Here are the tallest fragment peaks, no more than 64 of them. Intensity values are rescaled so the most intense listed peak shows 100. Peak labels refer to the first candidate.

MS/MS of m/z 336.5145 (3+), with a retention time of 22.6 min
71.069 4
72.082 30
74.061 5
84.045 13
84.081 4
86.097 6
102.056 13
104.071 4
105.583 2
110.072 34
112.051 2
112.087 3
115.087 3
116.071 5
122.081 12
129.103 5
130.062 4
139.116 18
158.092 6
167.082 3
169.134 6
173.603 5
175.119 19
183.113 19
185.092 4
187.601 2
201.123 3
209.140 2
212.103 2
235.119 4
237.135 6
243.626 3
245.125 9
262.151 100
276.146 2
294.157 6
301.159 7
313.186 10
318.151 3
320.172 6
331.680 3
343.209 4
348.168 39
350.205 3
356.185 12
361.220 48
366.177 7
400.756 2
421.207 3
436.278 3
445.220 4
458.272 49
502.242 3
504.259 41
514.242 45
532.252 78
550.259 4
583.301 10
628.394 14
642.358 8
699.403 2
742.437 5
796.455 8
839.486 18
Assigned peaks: 262.151 = y2 | 532.252 = b5-18 | 458.272 = y4 | 361.220 = y3 | 348.168 = b3-18 | 110.072 = imm. H | 72.082 = imm. V | 175.119 = y1 | 84.045 = imm. E-18 | 102.056 = a1 | 245.125 = y2-17 | 642.358 = y6 | 366.177 = b3 | 237.135 = int VH | 158.092 = y1-17 | 550.259 = b5 | 235.119 = int HP | 343.209 = y3-18 | 185.092 = int PS | 445.220 = b4-18 | 112.087 = imm. R-17 | 201.123 = a2 | 167.082 = int PS-18 | 209.140 = int VH-28
Ranked matches:
  EVHPSPVSR: 99%
Modified residues: none
Monoisotopic mass: 1006.5196 Da
Error: +2.1 ppm
Matched intensity: 61%
Protein: Krueppel-like factor 12 (KLF12, Q9Y4X4)
Position in protein: 269-277
Taxon: Homo sapiens
Precursor neutral mass: 1006.522 Da

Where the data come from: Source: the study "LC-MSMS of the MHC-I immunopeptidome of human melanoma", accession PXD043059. Organism of origin: Homo sapiens. Sample conditions: extract: MHC class I immunoprecipitated peptides. These are peptides measured without any protease digest. Mass spectrometer used: orbitrap.